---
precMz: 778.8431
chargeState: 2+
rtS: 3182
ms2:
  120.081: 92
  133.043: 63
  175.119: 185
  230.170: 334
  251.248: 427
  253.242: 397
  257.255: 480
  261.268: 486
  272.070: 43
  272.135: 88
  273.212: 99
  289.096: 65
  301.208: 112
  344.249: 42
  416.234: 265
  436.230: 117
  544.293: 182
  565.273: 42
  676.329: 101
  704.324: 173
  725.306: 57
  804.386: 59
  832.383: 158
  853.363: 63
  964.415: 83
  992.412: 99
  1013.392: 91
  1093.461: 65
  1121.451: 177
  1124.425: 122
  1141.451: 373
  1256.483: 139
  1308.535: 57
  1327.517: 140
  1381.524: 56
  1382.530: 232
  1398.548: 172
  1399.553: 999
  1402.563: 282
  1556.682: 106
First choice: [TMT6plex]-ADQC[Carbamidomethyl]QC[Carbamidomethyl]EFNR (prob. 99%)
Modified residues: a TMT 6/10/11-plex tag on the N-terminus, carbamidomethylation on C4 and carbamidomethylation on C6; Bonds covered: 8 of 9; Species: Mytilus galloprovincialis; Residues whose order the peaks leave open: F8-N9
Peak annotations:
120.08	immonium F
133.04	immonium C(cam)
175.12	y1
230.17	intact tag
272.14	y2-NH3
273.21	a1
301.21	b1
416.23	b2
436.23	y3
544.29	b3
565.27	y4
676.33	a4
704.32	b4
725.31	y5
804.39	a5
832.38	b5
853.36	y6
964.42	a6
992.41	b6
1013.39	y7
1093.46	a7
1121.45	b7
1124.43	y8-NH3
1141.45	y8
1256.48	y9
1556.68	parent

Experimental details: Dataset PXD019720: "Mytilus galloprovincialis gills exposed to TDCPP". The sample was prepared from Mytilus galloprovincialis. Conditions of this sample: run type: fraction series; material: gills; mixed conditions: control, solvent control (acetone) and TDCPP 10 µg/L at 7 and 28 days; extract: high pH reversed-phase peptide fraction; fraction: fraction 1. The protease here was trypsin. The peptides were measured on LTQ Orbitrap Elite.